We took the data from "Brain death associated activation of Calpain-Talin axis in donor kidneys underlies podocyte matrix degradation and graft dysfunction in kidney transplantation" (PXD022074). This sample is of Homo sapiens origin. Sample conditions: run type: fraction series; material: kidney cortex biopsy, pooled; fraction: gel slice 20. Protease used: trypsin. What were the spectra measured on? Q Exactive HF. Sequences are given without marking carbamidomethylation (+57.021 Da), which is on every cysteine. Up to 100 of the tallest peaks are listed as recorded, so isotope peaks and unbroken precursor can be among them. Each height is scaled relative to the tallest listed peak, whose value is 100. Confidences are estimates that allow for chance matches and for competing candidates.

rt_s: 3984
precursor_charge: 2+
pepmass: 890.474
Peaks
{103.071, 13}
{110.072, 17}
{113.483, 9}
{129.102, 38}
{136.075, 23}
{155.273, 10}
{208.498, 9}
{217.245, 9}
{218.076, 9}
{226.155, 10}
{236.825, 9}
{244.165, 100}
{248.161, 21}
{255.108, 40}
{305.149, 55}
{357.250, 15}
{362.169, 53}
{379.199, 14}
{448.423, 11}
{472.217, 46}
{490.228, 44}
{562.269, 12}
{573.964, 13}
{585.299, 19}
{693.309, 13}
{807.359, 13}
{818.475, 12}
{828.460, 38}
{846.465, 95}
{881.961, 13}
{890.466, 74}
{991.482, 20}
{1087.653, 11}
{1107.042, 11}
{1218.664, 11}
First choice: [+26.0157]-NGGLGHMNIALLSDLTK
Confidence: doubtful, 35%
Other possibilities: none of these (leaning, 65%)
Ion assignments: y2 (248.161), y10 (1087.653), y11 (1218.664), b3 (255.108), b6 (562.269), b7 (693.309), b8 (807.359), b10 (991.482), y1-H2O (129.102), p-NH3²⁺ (881.961), imm(H) (110.072)